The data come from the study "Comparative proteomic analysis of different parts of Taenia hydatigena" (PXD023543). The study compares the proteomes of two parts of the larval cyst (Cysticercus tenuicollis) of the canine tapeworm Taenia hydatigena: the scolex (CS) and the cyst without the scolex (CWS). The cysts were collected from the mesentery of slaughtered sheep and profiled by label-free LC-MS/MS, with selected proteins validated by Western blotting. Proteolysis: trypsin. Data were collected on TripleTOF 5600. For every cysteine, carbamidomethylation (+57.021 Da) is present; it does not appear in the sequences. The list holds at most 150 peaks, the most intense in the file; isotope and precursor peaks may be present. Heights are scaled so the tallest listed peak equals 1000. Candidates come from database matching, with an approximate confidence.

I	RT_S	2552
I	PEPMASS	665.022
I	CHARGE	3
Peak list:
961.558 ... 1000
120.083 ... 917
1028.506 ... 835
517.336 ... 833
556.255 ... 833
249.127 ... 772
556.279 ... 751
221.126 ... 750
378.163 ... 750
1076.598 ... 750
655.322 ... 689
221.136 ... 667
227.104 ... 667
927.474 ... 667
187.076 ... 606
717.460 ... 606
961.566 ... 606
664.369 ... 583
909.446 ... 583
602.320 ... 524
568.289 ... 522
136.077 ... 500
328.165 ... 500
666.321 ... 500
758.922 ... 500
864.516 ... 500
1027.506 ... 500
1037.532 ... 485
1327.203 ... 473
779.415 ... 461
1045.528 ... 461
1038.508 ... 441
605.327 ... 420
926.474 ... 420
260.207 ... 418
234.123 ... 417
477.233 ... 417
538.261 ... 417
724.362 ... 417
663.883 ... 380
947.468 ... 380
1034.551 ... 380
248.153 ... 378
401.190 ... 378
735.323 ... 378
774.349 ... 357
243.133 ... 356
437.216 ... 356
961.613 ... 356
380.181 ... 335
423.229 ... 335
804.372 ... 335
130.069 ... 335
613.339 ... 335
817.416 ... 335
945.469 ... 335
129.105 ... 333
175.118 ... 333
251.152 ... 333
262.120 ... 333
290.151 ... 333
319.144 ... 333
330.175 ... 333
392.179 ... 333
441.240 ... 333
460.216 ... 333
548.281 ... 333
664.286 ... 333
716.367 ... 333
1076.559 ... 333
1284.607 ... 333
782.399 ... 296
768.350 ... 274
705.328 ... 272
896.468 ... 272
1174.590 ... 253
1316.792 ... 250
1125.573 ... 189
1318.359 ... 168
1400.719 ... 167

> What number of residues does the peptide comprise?
It contains 18 residues.

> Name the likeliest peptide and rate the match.
TFEVPETIDPFTVSAVLK, confident

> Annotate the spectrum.
immonium F (120.083), a2 (221.126), b2 (249.127), b3 (378.163), b4 (477.233), y5 (517.336), b5-H2O (556.279), y7 (717.460), y14++ (758.922), b7 (804.372), y8 (864.516), y9 (961.566), y10 (1076.598)

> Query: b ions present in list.
b2, b3, b4 and b7.

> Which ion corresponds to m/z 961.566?
m/z: 961.566 | Ion: y9 | Description: the last 9 residues (PFTVSAVLK), charge 1+